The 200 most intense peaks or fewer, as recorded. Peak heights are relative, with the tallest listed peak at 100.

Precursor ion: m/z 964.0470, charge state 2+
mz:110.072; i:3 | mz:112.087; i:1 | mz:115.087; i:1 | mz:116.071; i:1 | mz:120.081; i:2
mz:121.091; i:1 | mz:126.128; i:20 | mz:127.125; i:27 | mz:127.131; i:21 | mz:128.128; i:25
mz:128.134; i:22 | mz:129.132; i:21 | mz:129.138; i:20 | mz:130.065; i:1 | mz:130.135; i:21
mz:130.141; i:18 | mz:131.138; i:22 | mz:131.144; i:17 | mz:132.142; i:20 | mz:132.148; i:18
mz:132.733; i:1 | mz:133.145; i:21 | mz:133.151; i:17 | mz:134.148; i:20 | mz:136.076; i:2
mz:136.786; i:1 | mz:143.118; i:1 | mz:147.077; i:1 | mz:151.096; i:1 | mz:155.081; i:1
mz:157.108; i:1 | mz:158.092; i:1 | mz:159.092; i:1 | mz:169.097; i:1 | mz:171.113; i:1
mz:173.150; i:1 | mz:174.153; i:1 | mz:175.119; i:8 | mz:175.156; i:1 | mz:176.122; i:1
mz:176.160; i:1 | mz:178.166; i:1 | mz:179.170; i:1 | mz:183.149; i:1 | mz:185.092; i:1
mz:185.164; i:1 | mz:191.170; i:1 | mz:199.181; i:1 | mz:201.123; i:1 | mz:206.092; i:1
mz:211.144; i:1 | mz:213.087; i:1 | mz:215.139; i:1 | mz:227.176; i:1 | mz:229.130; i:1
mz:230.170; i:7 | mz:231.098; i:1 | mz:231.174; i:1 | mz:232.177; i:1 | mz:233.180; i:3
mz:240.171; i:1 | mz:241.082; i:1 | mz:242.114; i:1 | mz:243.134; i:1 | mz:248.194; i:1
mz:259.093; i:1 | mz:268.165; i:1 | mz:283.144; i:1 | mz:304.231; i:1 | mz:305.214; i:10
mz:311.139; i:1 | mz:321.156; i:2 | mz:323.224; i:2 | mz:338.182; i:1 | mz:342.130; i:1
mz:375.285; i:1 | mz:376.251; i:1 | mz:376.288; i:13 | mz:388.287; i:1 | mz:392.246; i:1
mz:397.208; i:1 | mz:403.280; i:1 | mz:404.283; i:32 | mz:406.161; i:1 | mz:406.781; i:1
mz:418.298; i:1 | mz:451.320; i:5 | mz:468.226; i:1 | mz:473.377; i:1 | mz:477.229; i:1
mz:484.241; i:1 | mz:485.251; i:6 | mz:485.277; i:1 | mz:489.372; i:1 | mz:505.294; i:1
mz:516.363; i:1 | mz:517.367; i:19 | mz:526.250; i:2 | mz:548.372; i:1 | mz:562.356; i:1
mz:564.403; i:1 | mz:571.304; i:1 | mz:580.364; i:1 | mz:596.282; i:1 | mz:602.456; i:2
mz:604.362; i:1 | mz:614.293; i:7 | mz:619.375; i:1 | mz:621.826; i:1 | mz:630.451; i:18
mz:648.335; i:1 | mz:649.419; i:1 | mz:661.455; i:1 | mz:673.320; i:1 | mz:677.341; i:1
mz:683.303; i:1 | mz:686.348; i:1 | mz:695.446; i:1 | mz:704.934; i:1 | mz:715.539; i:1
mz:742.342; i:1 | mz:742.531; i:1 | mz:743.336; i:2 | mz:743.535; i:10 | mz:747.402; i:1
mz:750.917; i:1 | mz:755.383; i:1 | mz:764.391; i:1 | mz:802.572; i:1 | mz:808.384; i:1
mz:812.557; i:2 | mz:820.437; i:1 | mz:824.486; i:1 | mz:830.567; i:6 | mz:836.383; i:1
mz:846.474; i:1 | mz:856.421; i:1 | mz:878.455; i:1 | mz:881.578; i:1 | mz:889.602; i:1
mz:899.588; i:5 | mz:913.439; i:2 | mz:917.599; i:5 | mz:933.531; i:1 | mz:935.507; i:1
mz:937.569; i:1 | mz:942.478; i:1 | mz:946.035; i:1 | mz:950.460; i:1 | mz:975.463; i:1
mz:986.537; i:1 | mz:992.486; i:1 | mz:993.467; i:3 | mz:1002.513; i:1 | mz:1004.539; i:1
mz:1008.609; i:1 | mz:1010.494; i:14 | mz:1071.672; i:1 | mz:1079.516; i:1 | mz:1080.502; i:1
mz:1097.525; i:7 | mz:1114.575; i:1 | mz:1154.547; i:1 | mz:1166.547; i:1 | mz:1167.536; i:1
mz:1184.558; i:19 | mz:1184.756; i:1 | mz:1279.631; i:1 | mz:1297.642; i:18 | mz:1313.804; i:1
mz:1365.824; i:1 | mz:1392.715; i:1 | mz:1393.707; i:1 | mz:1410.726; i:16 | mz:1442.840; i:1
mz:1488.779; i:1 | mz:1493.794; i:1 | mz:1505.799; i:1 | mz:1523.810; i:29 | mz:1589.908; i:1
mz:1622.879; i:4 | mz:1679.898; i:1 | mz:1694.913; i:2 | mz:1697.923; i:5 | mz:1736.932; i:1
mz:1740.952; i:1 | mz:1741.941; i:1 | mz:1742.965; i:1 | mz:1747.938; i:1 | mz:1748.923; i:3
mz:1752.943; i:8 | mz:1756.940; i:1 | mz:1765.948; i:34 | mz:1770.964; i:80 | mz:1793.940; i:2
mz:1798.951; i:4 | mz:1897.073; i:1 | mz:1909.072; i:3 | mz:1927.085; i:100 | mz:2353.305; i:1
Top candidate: [TMTpro]-VLLLSSPGIEEFYR (high)
Modifications: a TMTpro tag on the N-terminus
Calculated mass: 1926.0787 Da
Precursor error: +0.4 ppm
Share of listed intensity explained: 77%
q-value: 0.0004
Protein match: Cell cycle and apoptosis regulator protein 2 (CCAR2, A0A9F2QWP5)
Residues: 315-328
Organism: Python bivittatus
Neutral mass: 1926.079 Da
Residues whose order the peaks leave open: none
Peak annotations: 112.09 -> imm(R-17), 120.08 -> imm(F), 126.13 -> reporter ion, 127.13 -> reporter ion, 127.13 -> reporter ion, 128.13 -> reporter ion, 128.13 -> reporter ion, 129.13 -> reporter ion, 129.14 -> reporter ion, 130.14 -> reporter ion, 130.14 -> reporter ion, 131.14 -> reporter ion, 131.14 -> reporter ion, 132.14 -> reporter ion, 132.15 -> reporter ion, 133.15 -> reporter ion, 133.15 -> reporter ion, 134.15 -> reporter ion, 136.08 -> imm(Y), 143.12 -> int. GI-28, 155.08 -> int. PG, 157.11 -> y1-18, 158.09 -> y1-17, 171.11 -> int. GI, 175.12 -> y1, 176.12 -> y1 iso1, 185.09 -> int. SP, 199.18 -> int. LL-28, 201.12 -> int. LS, 215.14 -> int. IE-28, 227.18 -> int. LL, 231.10 -> int. EE-28, 241.08 -> int. EE-18, 242.11 -> int. SPG, 243.13 -> int. IE, 259.09 -> int. EE, 268.17 -> int. PGI, 283.14 -> int. FY-28, 305.21 -> tag ion, 311.14 -> int. FY, 321.16 -> y2-17, 338.18 -> y2, 376.29 -> a1, 397.21 -> int. PGIE, 404.28 -> b1, 406.16 -> int. EEF, 468.23 -> y3-17, 485.25 -> y3, 489.37 -> a2, 517.37 -> b2, 526.25 -> int. PGIEE, 596.28 -> y4-18, 602.46 -> a3, 614.29 -> y4, 630.45 -> b3, 673.32 -> int. PGIEEF, 715.54 -> a4, 743.34 -> y5, 743.54 -> b4, 802.57 -> a5, 812.56 -> b5-18, 830.57 -> b5, 856.42 -> y6, 889.60 -> a6, 899.59 -> b6-18, 913.44 -> y7, 917.60 -> b6, 992.49 -> y8-18, 993.47 -> y8-17, 1010.49 -> y8, 1071.67 -> b8, 1079.52 -> y9-18, 1080.50 -> y9-17, 1097.53 -> y9, 1166.55 -> y10-18, 1184.56 -> y10, 1184.76 -> b9, 1279.63 -> y11-18, 1297.64 -> y11, 1313.80 -> b10, 1392.72 -> y12-18, 1393.71 -> y12-18 iso1, 1410.73 -> y12, 1442.84 -> b11, 1505.80 -> y13-18, 1523.81 -> y13, 1589.91 -> b12, 1927.09 -> p

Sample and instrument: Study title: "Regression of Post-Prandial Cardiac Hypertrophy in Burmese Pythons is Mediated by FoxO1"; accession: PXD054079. Species: Python bivittatus. Sample conditions: material: heart ventricle tissue; mixed: pooled feeding timepoints (TMT multiplex). Enzyme used for proteolysis: trypsin. The experiment used Q Exactive HF-X as its mass spectrometer. Note that fragments of known charge are reported as if singly charged.